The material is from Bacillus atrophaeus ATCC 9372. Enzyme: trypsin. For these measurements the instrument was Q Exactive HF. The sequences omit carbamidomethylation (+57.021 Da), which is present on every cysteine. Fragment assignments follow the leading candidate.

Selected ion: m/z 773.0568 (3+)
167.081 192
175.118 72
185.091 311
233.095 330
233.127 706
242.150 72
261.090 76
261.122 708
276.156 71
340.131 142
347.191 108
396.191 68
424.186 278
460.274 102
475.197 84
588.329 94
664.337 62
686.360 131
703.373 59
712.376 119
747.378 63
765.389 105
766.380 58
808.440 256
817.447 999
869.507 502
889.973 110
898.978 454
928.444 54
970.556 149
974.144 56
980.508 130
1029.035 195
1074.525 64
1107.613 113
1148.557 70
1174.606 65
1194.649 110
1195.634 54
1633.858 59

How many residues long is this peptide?
It contains 20 residues.

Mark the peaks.
- a2, 233.10
- internal PY-CO, 233.13
- internal IQ, 242.15
- b2, 261.09
- internal PY, 261.12
- y2, 276.16
- b3-H2O, 340.13
- y3, 347.19
- internal PYY, 424.19
- y4, 460.27
- y5, 588.33
- internal PLTQSH, 664.34
- y18 3+, 686.36
- y13-H2O 2+, 703.37
- y13 2+, 712.38
- y15-H2O 2+, 808.44
- y15 2+, 817.45
- y8, 869.51
- y16-H2O 2+, 889.97
- y16 2+, 898.98
- y9, 970.56
- y17 2+, 980.51
- y18 2+, 1029.04
- y10, 1107.61
- y11, 1194.65

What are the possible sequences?
EMPYYPLTQSHTPAIQLAEK (confidence 0.99)